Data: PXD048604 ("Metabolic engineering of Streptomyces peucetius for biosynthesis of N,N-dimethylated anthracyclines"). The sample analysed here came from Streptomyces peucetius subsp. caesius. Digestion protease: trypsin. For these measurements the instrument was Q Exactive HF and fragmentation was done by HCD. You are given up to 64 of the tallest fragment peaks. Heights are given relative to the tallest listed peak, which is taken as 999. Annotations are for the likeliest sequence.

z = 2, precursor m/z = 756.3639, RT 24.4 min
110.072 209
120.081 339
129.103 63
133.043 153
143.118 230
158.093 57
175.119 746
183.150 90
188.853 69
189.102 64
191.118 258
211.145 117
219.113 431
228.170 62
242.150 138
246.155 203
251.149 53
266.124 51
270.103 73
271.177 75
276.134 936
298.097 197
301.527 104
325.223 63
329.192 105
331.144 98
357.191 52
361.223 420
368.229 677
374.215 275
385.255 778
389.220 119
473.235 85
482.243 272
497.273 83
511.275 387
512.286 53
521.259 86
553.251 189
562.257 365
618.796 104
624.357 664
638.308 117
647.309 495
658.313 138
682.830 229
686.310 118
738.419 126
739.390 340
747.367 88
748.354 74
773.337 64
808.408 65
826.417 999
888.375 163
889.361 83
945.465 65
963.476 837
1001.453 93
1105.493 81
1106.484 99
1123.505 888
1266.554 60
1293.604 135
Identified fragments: {"y7": 826.417, "b3": 276.134, "y9": 1123.505, "y8": 963.476, "y1": 175.119, "y5": 624.357, "y11++": 647.309, "b2": 219.113, "a4": 361.223, "y4": 511.275, "y9++": 562.257, "y6": 739.390, "imm(F)": 120.081, "y3": 374.215, "y8++": 482.243, "a2": 191.118, "y12++": 682.830, "imm(H)": 110.072, "y2": 246.155, "int(C[Carbamidomethyl]H)": 298.097, "y9-H2O++": 553.251, "b8": 888.375, "imm(C(cam))": 133.043, "int(AGI)": 242.150, "a6": 658.313, "y11": 1293.604, "b4": 389.220, "b6": 686.310, "y11-H2O++": 638.308, "y10++": 618.796, "y9-NH3": 1106.484, "int(GIC[Carbamidomethyl])": 331.144, "b9": 1001.453, "y8-H2O++": 473.235, "y9-H2O": 1105.493, "int(C[Carbamidomethyl]H-CO)": 270.103, "y7-H2O": 808.408, "y8-H2O": 945.465, "b7": 773.337, "b11": 1266.554, "y1-NH3": 158.093, "int(IH)": 251.149, "y3-NH3": 357.191, "int(HQ)": 266.124}
ID: FAGIC[Carbamidomethyl]HSDIHQAR - 0.99
Mods: carbamidomethylation on C5
Error: +2.2 ppm
Share of listed intensity explained: 79%
Bond coverage: 12 of 12
Observed mass: 1510.713 Da